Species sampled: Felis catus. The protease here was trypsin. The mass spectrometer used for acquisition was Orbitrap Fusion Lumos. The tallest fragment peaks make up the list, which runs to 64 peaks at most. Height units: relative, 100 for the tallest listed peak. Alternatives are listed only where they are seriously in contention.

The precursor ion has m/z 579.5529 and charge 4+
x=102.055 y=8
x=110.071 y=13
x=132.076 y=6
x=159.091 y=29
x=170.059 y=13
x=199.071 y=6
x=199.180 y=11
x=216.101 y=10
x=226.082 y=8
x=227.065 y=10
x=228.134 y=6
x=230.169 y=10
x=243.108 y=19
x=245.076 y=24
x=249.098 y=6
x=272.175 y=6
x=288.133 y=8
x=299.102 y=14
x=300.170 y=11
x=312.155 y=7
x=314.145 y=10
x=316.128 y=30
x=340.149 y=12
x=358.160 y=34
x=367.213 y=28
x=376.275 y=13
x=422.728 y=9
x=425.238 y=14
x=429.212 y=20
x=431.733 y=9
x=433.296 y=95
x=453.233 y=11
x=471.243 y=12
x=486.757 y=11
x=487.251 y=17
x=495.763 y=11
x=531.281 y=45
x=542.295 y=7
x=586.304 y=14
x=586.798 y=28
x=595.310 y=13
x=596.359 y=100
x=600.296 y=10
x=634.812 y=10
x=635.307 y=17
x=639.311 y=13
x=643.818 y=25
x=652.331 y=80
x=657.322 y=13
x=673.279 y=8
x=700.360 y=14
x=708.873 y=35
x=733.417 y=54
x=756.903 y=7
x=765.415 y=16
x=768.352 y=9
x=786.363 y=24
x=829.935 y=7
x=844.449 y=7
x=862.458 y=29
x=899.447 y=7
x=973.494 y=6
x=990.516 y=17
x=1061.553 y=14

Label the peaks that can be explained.
y1 at 376.275 | y2 at 433.296 | y3 at 596.359 | y4 at 733.417 | y4²⁺ at 367.213 | y5 at 862.458 | y5²⁺ at 431.733 | y6 at 990.516 | y6²⁺ at 495.763 | y7 at 1061.553 | y7²⁺ at 531.281 | y8²⁺ at 595.310 | y9²⁺ at 652.331 | y10²⁺ at 708.873 | y11²⁺ at 765.415 | y12²⁺ at 829.935 | b2 at 245.076 | b3 at 358.160 | b4 at 471.243 | b5 at 657.322 | b6 at 786.363 | b7 at 899.447 | y5-H2O at 844.449 | y5-H2O²⁺ at 422.728 | y6-NH3 at 973.494 | y6-H2O²⁺ at 486.757 | y6-NH3²⁺ at 487.251 | y8-H2O²⁺ at 586.304 | y8-NH3²⁺ at 586.798 | y9-NH3²⁺ at 643.818 | y10-NH3²⁺ at 700.360 | y11-NH3²⁺ at 756.903 | b2-H2O at 227.065 | b3-H2O at 340.149 | b4-H2O at 453.233 | b5-H2O at 639.311 | b6-H2O at 768.352 | a1 at 102.055 | internal LN at 228.134 | internal NQ at 243.108 | internal IW-CO at 272.175 | internal WE-CO at 288.133 | internal IW at 300.170 | internal NQA at 314.145 | internal WE at 316.128 | internal IWE at 429.212 | internal LIWE at 542.295 | Imm-H at 110.071 | Imm-W at 159.091 | intact tag at 230.169

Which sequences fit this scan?
* EDLIWELLNQAQEHYGK[TMT6plex]	confident, 99%